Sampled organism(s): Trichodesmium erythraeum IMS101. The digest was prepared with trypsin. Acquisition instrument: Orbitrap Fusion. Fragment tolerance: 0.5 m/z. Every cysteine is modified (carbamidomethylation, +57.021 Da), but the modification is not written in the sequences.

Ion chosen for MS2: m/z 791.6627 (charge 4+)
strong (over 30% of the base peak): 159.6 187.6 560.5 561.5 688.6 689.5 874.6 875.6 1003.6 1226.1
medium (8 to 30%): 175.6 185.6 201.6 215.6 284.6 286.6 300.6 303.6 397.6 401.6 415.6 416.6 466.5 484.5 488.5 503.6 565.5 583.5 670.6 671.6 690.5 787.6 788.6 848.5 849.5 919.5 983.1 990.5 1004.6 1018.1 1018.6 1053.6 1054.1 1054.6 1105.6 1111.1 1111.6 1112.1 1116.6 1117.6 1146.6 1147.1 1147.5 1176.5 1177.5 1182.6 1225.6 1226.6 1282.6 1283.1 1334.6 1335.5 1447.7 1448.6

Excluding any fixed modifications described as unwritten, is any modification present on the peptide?
No modification to report.

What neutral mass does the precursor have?
Using (m/z − 1.00728) × 4, the mass is 3162.622 Da.

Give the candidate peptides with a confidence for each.
SVITTVISAADAAGRFPSTSDLESVQGSIQR
ID confidence: 0.99
Alternative assignments: none in contention

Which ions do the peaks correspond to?
  187.6 b2+
  401.6 b4+ or b8++
  416.6 y3+
  484.5 b5-H2O+
  503.6 y4+
  560.5 y5+
  561.5 y5+ isotope
  583.5 b6-H2O+
  670.6 y6-H2O+
  671.6 y6-NH3+
  688.6 y6+
  689.5 y6+ isotope
  787.6 y7+
  788.6 y7+ isotope
  874.6 y8+
  875.6 y8+ isotope
  1003.6 y9+
  1004.6 y9+ isotope
  1018.1 y19++
  1053.6 y20++
  1111.1 y21++
  1116.6 y10+
  1117.6 y10+ isotope
  1282.6 y25++

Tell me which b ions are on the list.
b2.

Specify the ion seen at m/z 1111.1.
The peak at m/z 1111.1 comes from y21++, that is, the last 21 residues (DAAGRFPSTSDLESVQGSIQR), charge 2+.

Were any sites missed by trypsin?
The missed-cleavage count is 1, with no cut after R15.